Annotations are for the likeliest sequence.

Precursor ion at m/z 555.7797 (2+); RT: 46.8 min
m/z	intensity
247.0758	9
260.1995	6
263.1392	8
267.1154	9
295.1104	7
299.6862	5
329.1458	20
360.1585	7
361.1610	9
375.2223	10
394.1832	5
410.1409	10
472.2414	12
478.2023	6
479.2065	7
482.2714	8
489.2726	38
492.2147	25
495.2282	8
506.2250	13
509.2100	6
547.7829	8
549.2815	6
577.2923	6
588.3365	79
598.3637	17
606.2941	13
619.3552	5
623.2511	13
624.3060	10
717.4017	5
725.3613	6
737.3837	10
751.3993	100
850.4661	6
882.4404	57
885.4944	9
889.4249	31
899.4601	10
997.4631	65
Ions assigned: 260.1995 y_2, 375.2223 y_3, 489.2726 y_4, 588.3365 y_5, 751.3993 y_6, 882.4404 y_7, 997.4631 y_8, 360.1585 b_3, 472.2414 y_4-17, 247.0758 DM internal, 263.1392 YV internal, 267.1154 MY-28 internal, 295.1104 MY internal, 329.1458 VND internal, 394.1832 MYV internal, 410.1409 DMY internal, 509.2100 DMYV internal
Interpretation: LDMYVNDIK (near certain, 99%)
Mods: none; Elemental formula: C49H79N11O16S; Mass error: +1.9 ppm; Backbone bonds with an ion: 7 of 8; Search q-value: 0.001; Observed mass: 1109.545 Da; Residues the ladder does not order: I8-K9

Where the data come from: Sample source (organism): Adineta vaga. Experimental condition: material: whole animal soluble protein extract. enzyme=trypsin. The data come from timsTOF Pro.